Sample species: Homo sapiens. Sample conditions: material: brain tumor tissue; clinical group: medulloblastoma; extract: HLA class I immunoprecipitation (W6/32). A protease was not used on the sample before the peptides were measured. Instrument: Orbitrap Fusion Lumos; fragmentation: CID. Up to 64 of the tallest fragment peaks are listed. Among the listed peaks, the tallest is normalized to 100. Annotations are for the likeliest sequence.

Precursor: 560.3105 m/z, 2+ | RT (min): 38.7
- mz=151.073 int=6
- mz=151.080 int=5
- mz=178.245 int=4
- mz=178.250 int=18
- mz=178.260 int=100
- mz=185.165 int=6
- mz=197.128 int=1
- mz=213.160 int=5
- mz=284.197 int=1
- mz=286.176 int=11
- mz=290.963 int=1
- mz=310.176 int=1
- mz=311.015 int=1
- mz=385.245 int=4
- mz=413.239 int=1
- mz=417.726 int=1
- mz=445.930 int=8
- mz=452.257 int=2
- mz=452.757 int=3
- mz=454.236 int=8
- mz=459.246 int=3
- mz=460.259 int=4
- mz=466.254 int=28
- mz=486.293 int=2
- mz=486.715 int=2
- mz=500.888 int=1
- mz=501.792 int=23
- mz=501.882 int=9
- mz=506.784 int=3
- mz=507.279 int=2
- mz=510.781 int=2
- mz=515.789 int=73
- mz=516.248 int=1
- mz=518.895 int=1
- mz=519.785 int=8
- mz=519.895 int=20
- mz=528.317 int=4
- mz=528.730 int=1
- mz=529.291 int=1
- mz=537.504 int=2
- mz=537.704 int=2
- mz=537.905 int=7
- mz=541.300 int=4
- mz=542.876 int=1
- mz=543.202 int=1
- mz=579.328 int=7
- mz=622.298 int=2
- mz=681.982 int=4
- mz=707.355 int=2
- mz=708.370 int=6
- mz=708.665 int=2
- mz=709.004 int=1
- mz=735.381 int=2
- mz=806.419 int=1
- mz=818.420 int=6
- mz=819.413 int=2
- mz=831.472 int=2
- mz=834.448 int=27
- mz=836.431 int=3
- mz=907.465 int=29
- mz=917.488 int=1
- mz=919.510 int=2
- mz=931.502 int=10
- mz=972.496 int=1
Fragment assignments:
mz,ion
286.18,y3 +PVA
385.25,y4 +V
579.33,y6 +GH
708.37,y7 +E
836.43,y8 +Q
907.47,y9 +A
454.24,y9 2+
213.16,b2 +LV
284.20,b3 +A
541.30,b5 +QE
735.38,b7 +GH
834.45,b8 +V
417.73,b8 2+
931.50,b9 +P
466.25,b9 2+
515.79,b10 2+ +V
818.42,y8-H2O
506.78,b10-H2O 2+
507.28,b10-NH3 2+
185.17,a2
197.13,int VP
Best match: LVAQEGHVPVA
Probability: 99%
Mods: none
Molecular formula: C50H82N14O15
Theoretical neutral mass: 1118.6084 Da
Explained intensity: 47%
Backbone bonds with an ion: 8 of 10
From protein: Ankyrin-1 (ANK1, P16157)
Residues: 674-684
Organism: Homo sapiens